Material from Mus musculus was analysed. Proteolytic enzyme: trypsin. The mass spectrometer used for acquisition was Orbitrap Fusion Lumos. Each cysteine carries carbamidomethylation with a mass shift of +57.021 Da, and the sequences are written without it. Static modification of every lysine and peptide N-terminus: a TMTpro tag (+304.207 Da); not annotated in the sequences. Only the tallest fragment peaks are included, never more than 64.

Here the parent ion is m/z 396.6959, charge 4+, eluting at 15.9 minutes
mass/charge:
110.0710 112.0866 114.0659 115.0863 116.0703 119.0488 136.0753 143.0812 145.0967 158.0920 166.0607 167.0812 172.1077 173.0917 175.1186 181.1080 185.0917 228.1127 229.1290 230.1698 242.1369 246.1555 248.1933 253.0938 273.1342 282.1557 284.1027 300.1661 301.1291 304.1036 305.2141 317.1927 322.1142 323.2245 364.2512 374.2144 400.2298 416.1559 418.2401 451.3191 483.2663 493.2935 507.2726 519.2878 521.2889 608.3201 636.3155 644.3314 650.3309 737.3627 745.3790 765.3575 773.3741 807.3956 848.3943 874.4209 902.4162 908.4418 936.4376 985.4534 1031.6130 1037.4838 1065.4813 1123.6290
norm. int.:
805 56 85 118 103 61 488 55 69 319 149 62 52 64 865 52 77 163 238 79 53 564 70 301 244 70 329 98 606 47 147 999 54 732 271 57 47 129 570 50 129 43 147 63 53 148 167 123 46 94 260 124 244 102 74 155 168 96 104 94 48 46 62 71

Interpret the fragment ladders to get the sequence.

The precursor ion at m/z 396.6959 carries charge 4+, so its neutral mass is 1582.754 Da.

We read the y series from the C-terminus, starting from water plus a proton (19.018):
y1 175.1186: +156.1008 = R
y2 246.1555: +71.0369 = A
y3 317.1927: +71.0372 = A
y4 418.2401: +101.0474 = T
y5 519.2878: +101.0477 = T
Step from the final y ion to the whole peptide (MH+): 1064.47 = a gap, not read here

The b series is read from the N-terminus and starts from a proton (1.007):
b(n) 807.3956: +806.3883 = a gap, not read here
b(n) 936.4376: +129.0420 = E
b(n) 1065.4813: +129.0437 = E

Sequence with mass gaps: (806.3883 Da)EETTAAR.

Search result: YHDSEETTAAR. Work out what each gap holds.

Gap 806.3883 -> (+304.21)-YHDS (806.388)
The whole peptide comes to 1582.755 Da, against 1582.754 measured.

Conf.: 99%
Annotation: 175.1186 y1, 246.1555 y2, 317.1927 y3, 418.2401 y4, 519.2878 y5, 807.3956 b4, 936.4376 b5, 1065.4813 b6, 158.0920 y1-NH3, 229.1290 y2-NH3, 300.1661 y3-NH3, 400.2298 y4-H2O, 908.4418 a5, 1037.4838 a6, 115.0863 int. AA-CO, 143.0812 int. AA, 145.0967 int. TA-CO, 173.0917 int. TA, 253.0938 int. HD, 110.0710 imm(H), 112.0866 imm(R-NH3), 136.0753 imm(Y), 305.2141 cleaved tag